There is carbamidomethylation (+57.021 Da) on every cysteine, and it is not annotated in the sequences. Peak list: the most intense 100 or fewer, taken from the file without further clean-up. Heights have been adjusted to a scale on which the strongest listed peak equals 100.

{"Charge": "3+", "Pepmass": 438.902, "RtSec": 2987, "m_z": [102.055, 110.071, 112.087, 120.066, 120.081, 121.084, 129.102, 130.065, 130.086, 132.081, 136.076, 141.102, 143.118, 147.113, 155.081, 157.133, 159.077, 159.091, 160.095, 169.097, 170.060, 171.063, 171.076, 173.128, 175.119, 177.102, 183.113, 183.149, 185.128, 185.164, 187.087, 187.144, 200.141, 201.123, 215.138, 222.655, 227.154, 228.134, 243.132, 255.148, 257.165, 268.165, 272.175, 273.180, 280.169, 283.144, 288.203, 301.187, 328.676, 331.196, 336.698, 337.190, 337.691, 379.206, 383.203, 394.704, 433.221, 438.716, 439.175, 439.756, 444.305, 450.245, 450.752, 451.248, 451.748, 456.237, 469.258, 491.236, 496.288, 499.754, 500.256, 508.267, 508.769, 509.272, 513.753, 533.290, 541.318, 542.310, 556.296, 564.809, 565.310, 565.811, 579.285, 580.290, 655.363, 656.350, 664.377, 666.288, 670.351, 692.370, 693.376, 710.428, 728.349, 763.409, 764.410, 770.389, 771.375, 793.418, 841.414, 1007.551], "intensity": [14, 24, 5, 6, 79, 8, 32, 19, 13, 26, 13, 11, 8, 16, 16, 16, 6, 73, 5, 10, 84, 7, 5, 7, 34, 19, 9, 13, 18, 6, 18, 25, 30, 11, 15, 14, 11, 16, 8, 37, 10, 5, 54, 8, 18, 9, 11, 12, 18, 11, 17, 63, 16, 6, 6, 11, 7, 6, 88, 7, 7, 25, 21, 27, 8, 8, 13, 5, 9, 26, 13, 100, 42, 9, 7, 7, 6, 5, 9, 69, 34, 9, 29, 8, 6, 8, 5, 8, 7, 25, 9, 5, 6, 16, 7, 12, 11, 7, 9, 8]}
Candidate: WINLDNN[Deamidated]RIR - 90% / WINLDN[Deamidated]NRIR - 5%
These differ only in where the modification sits.
Modifications: deamidation on N7; Formula: C57H91N19O17; Calculated monoisotopic mass: 1313.6840 Da; Bonds covered: 9 of 9; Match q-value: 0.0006; Protein match: Prolargin (PRELP, P51888); Residues: 130-139; Taxon: Homo sapiens
Peak assignments for the leading candidate: R-NH3 immonium = 112.087; W immonium = 159.091; W immonium iso1 = 160.095; y1 = 175.119; y3^2 = 222.655; a2 = 272.175; a2 iso1 = 273.180; y4^2 = 280.169; y2 = 288.203; y5-NH3^2 = 328.676; y5^2 = 337.190; y5^2 iso1 = 337.691; y6^2 = 394.704; p-NH3^3 = 433.221; y3 = 444.305; y7^2 = 451.248; y7^2 iso1 = 451.748; y8-NH3^2 = 499.754; y8-NH3^2 iso1 = 500.256; y8^2 = 508.267; y8^2 iso1 = 508.769; y8^2 iso2 = 509.272; y4-H2O = 541.318; y9-NH3^2 = 556.296; y9^2 = 564.809; y9^2 iso1 = 565.310; y9^2 iso2 = 565.811; y5-NH3 = 656.350; y6-H2O = 770.389; y6-NH3 = 771.375

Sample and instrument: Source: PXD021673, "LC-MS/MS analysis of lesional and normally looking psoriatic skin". Species of origin: Homo sapiens. Sample conditions: material: healthy skin; clinical group: healthy volunteer. Enzymatic digestion was performed using trypsin. Mass spectrometer Q Exactive, fragmentation HCD.